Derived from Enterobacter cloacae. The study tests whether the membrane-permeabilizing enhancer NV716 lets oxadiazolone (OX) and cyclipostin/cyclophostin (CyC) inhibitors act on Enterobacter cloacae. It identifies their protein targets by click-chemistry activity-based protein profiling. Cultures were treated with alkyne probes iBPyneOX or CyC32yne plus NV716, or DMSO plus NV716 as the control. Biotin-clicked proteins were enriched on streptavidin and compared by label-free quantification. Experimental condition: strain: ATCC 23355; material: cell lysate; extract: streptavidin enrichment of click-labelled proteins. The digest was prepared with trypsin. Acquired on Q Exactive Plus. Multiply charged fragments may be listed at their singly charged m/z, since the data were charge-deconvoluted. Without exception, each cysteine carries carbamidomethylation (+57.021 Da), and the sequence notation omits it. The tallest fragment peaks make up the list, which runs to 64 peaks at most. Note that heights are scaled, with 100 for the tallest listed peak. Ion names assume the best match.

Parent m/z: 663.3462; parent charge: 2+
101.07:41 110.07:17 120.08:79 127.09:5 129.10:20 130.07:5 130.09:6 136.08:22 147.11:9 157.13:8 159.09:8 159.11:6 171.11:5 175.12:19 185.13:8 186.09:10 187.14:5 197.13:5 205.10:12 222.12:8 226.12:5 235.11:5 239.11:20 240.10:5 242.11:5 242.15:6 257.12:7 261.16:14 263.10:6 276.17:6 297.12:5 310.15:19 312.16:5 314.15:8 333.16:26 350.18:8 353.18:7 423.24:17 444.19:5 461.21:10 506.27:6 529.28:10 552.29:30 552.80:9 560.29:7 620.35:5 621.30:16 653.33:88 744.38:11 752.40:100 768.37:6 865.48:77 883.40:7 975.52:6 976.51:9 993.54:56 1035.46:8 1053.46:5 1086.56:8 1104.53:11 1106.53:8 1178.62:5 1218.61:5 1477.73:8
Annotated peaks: 752.40: y(6) | 653.33: y(5) | 120.08: immonium F | 865.48: y(7) | 993.54: y(8) | 101.07: immonium Q | 333.16: b(3) | 175.12: y(1) | 423.24: y(3) | 205.10: b(2) | 461.21: b(4) | 186.09: int(GQ) | 976.51: y(8)-NH3 | 314.15: int(GQQ) | 257.12: int(QQ) | 975.52: y(8)-H2O | 276.17: y(2) | 242.15: int(QL) | 444.19: b(4)-NH3 | 1178.62: y(10)
Putative IDs:
1) FGQQLVTEFTR 99%
Formula: C60H92N16O18; Monoisotopic mass: 1324.6776 Da; Measured neutral mass: 1324.678 Da